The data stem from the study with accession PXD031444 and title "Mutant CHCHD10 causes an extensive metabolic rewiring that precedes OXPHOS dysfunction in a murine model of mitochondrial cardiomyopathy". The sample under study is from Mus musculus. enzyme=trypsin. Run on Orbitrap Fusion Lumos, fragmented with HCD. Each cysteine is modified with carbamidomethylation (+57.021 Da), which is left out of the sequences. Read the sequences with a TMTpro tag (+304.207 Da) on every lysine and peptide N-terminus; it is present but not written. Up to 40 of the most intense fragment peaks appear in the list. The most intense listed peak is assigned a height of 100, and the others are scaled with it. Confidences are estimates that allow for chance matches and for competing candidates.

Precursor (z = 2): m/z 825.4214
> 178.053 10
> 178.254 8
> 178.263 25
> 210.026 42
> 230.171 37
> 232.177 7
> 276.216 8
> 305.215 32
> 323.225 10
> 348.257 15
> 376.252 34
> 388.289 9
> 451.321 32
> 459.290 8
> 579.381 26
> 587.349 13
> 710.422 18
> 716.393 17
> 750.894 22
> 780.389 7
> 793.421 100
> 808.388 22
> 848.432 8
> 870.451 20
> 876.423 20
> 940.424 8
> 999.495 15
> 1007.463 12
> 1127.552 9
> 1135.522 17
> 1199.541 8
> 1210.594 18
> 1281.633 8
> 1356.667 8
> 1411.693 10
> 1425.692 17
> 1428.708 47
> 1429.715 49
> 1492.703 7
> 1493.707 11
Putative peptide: AM[Oxidation]QECMQK
Confidence: 99%
Formula: C55[13C]14H118N14[15N]4O21S3; Precursor error: +3.0 ppm; Explained intensity: 53%; Backbone bonds with an ion: 7 of 7; Protein match: Mitochondrial intermembrane space import and assembly protein 40 (Chchd4, Q8VEA4); Protein positions: 93-100; Protein's organism: Mus musculus; Neutral mass: 1648.828 Da; Residues whose order the peaks leave open: none
Fragment matches: [(451.32, "y1"), (579.38, "y2"), (710.42, "y3"), (870.45, "y4"), (999.50, "y5"), (1127.55, "y6"), (376.25, "b1"), (780.39, "b4"), (940.42, "b5"), (1210.59, "y7-64"), (459.29, "b2-64"), (587.35, "b3-64"), (716.39, "b4-64"), (876.42, "b5-64"), (1007.46, "b6-64"), (1135.52, "b7-64"), (348.26, "a1"), (793.42, "parent-64(2+)"), (305.22, "cleaved tag")]